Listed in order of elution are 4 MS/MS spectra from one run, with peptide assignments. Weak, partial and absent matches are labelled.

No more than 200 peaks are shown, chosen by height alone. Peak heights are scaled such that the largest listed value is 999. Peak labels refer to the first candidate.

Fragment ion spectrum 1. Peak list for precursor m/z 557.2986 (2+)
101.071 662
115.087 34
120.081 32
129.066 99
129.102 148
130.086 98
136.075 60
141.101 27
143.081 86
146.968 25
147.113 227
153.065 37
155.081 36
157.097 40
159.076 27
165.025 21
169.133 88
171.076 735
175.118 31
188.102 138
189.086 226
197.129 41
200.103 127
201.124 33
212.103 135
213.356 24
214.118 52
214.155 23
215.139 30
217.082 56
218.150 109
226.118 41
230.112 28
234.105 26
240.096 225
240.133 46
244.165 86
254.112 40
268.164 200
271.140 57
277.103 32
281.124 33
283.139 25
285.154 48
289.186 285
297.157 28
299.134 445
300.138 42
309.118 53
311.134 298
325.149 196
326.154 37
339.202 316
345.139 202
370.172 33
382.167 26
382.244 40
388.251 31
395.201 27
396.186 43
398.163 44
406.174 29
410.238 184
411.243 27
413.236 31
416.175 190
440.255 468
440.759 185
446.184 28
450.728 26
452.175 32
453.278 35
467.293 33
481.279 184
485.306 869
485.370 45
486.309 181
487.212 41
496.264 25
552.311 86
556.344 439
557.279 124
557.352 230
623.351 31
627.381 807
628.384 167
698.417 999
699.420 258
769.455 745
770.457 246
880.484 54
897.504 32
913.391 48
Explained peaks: 147.11 y1 +K | 218.15 y2 +A | 289.19 y3 +A | 388.25 y4 +V | 485.31 y5 +P | 627.38 y7 +AA | 698.42 y8 +A | 769.46 y9 +A | 897.50 y10 +Q | 217.08 b2 +[Formyl]-ST | 345.14 b3 +Q | 416.18 b4 +A | 487.21 b5 +A | 129.10 y1-H2O | 130.09 y1-NH3 | 201.12 y2-NH3 | 880.48 y10-NH3 | 398.16 b4-H2O | 189.09 a2 | 115.09 int(AA-CO) | 143.08 int(AA) | 169.13 int(PV-CO) | 197.13 int(PV) | 200.10 int(QA) | 212.10 int(TQ-H2O) | 214.12 int(AAA) | 230.11 int(TQ) | 240.13 int(AAP) | 268.16 int(APV) | 271.14 int(QAA) | 285.15 int(AAAA) | 339.20 int(AAPV) | 101.07 imm(Q) | 486.31 y5 isotope | 628.38 y7 isotope | 699.42 y8 isotope | 770.46 y9 isotope
Peptide call: [Formyl]-STQAAAAPVAAK
Posterior probability: 0.50
Other possibilities: S[Formyl]TQAAAAPVAAK (0.25); ST[Formyl]QAAAAPVAAK (0.10)

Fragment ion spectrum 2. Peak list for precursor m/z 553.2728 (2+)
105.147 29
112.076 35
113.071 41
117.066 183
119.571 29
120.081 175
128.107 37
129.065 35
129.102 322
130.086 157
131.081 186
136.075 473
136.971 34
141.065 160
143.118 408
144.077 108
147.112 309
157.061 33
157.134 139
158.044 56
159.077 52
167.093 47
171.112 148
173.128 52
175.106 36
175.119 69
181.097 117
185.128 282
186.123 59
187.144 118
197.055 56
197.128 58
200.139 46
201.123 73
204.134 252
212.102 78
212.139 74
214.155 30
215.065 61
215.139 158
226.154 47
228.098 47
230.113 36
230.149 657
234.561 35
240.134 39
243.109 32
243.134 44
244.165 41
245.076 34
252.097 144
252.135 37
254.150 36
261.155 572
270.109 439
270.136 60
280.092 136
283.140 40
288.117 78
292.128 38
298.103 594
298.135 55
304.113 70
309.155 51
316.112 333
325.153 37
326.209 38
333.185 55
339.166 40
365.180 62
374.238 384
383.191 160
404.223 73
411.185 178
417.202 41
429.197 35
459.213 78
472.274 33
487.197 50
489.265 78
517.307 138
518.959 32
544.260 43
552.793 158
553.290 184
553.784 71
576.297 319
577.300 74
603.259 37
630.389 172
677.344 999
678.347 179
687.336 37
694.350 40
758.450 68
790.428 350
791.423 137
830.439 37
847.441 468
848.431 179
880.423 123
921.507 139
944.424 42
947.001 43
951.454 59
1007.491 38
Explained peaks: 147.11 y1 +K | 204.13 y2 +G | 261.16 y3 +G | 374.24 y4 +I | 489.27 y5 +D | 576.30 y6 +S | 677.34 y7 +T | 790.43 y8 +L | 158.04 b1 +[Formyl]-E | 215.07 b2 +G | 316.11 b3 +T | 429.20 b4 +L | 129.10 y1-H2O | 130.09 y1-NH3 | 186.12 y2-H2O | 197.06 b2-H2O | 298.10 b3-H2O | 411.19 b4-H2O | 288.12 a3 | 544.26 parent-H2O^2 | 304.11 int(TSD) | 577.30 y6 isotope | 678.35 y7 isotope
Peptide call: [Formyl]-EGTLTSDIGGK
Posterior probability: 0.85

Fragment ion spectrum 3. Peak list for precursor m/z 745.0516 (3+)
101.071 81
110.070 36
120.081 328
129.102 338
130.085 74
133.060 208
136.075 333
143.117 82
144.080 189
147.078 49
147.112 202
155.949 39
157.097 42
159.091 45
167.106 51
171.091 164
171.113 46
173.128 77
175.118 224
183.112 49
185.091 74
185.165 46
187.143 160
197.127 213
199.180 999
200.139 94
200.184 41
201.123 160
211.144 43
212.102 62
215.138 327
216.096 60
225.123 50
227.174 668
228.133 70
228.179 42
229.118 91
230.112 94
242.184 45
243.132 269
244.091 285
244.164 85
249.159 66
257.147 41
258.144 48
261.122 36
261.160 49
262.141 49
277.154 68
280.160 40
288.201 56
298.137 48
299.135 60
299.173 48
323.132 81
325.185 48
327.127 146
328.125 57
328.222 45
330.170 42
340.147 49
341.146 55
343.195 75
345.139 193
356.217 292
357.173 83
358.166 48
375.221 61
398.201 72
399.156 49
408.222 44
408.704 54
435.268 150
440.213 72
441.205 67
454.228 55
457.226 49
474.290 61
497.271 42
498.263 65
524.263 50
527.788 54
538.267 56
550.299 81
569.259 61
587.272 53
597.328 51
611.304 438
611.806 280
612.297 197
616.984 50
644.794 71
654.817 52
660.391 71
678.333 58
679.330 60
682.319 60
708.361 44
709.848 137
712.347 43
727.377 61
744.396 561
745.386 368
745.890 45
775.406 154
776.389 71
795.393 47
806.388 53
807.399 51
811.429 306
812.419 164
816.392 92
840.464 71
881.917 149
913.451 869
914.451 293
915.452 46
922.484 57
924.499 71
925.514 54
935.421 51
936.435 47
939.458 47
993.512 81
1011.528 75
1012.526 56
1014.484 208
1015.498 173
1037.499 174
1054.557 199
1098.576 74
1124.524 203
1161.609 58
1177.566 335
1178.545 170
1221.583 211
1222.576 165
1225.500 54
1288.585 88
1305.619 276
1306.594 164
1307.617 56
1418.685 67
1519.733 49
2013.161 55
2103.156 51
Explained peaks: 175.12 y1 +R | 288.20 y2 +I | 435.27 y3 +F | 550.30 y4 +D | 679.33 y5 +E | 816.39 y6 +H | 408.70 y6^2 | 913.45 y7 +P | 457.23 y7^2 | 1014.48 y8 +T | 1177.57 y9 +Y | 1305.62 y10 +Q | 1418.69 y11 +I | 709.85 y11^2 | 1519.73 y12 +T | 881.92 y14^2 +DQ | 227.17 b2 +IL | 356.22 b3 +E | 1054.56 b9 | 1288.59 y10-NH3 | 644.79 y10-NH3^2 | 199.18 a2 | 328.22 a3 | 325.19 int(QTI-H2O) | 327.13 int(DQT-H2O) | 343.20 int(QTI) | 345.14 int(DQT) | 357.17 int(IDQ) | 101.07 imm(Q) | 110.07 imm(H) | 120.08 imm(F) | 136.08 imm(Y) | 200.18 a2 isotope | 228.18 b2 isotope | 914.45 y7 isotope | 915.45 y7 2nd isotope
Peptide call: ILEIDQTIQYTPHEDFIR isolated at M+2
Posterior probability: 0.99

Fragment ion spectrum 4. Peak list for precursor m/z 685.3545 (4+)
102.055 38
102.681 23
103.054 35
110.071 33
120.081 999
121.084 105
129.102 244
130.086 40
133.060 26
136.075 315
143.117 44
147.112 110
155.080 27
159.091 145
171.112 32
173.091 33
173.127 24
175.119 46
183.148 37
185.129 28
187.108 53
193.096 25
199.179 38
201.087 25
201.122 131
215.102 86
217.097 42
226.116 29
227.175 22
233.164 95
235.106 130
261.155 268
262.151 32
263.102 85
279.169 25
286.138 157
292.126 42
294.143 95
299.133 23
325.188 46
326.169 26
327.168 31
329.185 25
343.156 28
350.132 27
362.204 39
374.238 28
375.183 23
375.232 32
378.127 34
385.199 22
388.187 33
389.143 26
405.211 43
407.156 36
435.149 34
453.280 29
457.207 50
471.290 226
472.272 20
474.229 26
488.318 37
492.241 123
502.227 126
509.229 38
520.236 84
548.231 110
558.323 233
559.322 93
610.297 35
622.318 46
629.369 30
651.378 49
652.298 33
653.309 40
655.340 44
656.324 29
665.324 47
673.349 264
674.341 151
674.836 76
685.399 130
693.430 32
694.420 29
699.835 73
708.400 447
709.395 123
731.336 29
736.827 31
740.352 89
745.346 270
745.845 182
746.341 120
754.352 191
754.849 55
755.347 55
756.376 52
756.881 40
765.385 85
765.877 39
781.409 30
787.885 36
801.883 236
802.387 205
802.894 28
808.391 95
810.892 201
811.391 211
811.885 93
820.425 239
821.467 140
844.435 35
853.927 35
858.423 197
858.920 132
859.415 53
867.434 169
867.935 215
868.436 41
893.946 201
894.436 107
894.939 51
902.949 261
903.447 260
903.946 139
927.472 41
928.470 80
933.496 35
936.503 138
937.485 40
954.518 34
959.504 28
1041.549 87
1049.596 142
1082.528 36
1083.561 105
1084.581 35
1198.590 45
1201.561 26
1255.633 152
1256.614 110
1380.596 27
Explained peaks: 147.11 y1 +K | 261.16 y2 +N | 374.24 y3 +L | 471.29 y4 +P | 558.32 y5 +S | 673.35 y6 +D | 820.43 y7 +F | 933.50 y8 +L | 201.09 b2 +EA | 1082.53 b10 | 610.30 b11^2 +H | 674.34 b12^2 +Q | 754.35 b13^2 +C[Carbamidomethyl] | 810.89 b14^2 +L | 867.43 b15^2 +L | 902.95 b16^2 +A | 959.50 b17^2 +L | 756.38 b20^3 +FDS | 129.10 y1-H2O | 130.09 y1-NH3 | 453.28 y4-H2O | 655.34 y6-H2O | 656.32 y6-NH3 | 665.32 b12-H2O^2 | 745.35 b13-H2O^2 | 801.88 b14-H2O^2 | 858.42 b15-H2O^2 | 893.95 b16-H2O^2 | 894.44 b16-NH3^2 | 102.06 a1 | 173.09 a2 | 185.13 int(LA) | 199.18 int(IL-CO) | 227.18 int(IL) | 235.11 int(FD-CO) | 263.10 int(FD) | 325.19 int(PLN) | 326.17 int(PDI) | 350.13 int(FDS) | 110.07 imm(H) | 120.08 imm(F) | 121.08 imm(F) isotope | 559.32 y5 isotope | 674.84 b12^2 isotope | 745.85 b13-H2O^2 isotope | 746.34 b13-H2O^2 2nd isotope | 754.85 b13^2 isotope | 755.35 b13^2 2nd isotope | 802.39 b14-H2O^2 isotope | 802.89 b14-H2O^2 2nd isotope | 811.39 b14^2 isotope | 858.92 b15-H2O^2 isotope | 859.42 b15-H2O^2 2nd isotope | 867.94 b15^2 isotope | 868.44 b15^2 2nd isotope | 894.94 b16-NH3^2 isotope | 903.45 b16^2 isotope | 903.95 b16^2 2nd isotope
Peptide call: EASEARPDILHQC[Carbamidomethyl]LLALFDSPLNK isolated at M+1
Posterior probability: 0.99

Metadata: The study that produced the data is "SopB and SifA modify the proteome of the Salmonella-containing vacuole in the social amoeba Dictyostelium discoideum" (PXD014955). Organisms in this study: Dictyostelium discoideum and Salmonella enterica subsp. enterica serovar Typhimurium str. 14028S. Sample conditions: fraction: gel slice 7. Proteins were proteolysed with trypsin. Instrument: Q Exactive (fragmentation by HCD).